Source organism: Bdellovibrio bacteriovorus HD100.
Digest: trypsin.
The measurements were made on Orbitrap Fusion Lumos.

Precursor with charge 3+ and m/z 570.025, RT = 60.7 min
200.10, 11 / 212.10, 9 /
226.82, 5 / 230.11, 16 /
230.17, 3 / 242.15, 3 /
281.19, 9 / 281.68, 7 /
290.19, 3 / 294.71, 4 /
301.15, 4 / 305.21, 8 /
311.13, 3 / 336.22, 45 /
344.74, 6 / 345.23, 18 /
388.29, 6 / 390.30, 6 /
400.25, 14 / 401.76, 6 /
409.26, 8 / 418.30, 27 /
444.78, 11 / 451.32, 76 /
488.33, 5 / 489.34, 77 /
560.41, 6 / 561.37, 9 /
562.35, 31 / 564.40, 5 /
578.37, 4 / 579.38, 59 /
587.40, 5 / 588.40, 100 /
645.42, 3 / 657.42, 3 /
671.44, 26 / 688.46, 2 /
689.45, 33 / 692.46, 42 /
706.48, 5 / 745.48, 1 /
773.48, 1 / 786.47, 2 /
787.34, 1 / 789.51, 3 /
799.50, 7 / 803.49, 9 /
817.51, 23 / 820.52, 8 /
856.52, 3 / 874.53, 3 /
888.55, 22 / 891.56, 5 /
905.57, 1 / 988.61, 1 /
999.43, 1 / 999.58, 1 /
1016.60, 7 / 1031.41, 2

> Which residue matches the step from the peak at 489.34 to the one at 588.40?
The two peaks differ by 99.06; this matches valine (V), residue mass 99.07.

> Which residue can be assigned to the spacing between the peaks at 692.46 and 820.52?
The gap comes to 128.06. The residue that fits is glutamine (Q), residue mass 128.06.

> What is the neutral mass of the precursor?
The value is 1707.053 Da, the product of (m/z − 1.00728) and 3.

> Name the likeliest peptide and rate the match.
- (+304.21)-IAVTQAQLQK(+304.21), 0.99

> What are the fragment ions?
{"200.10": "int QA", "212.10": "int TQ-H2O", "230.11": "int TQ", "242.15": "int QL", "281.68": "y2-NH3^2", "290.19": "y2^2", "301.15": "int TQA", "305.21": "cleaved tag", "390.30": "a1", "418.30": "b1", "451.32": "y1", "489.34": "b2", "560.41": "a3", "561.37": "y2-H2O", "562.35": "y2-NH3", "579.38": "y2", "588.40": "b3", "671.44": "b4-H2O", "689.45": "b4", "692.46": "y3", "789.51": "a5", "799.50": "b5-H2O", "803.49": "y4-NH3", "817.51": "b5", "820.52": "y4", "874.53": "y5-NH3", "888.55": "b6", "891.56": "y5", "988.61": "a7", "999.58": "b7-NH3", "1016.60": "b7"}

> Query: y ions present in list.
y1, y2, y3, y4 and y5.

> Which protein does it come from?
Microtubule binding protein (Bd1167, Q6MNS1), residues 188 to 197.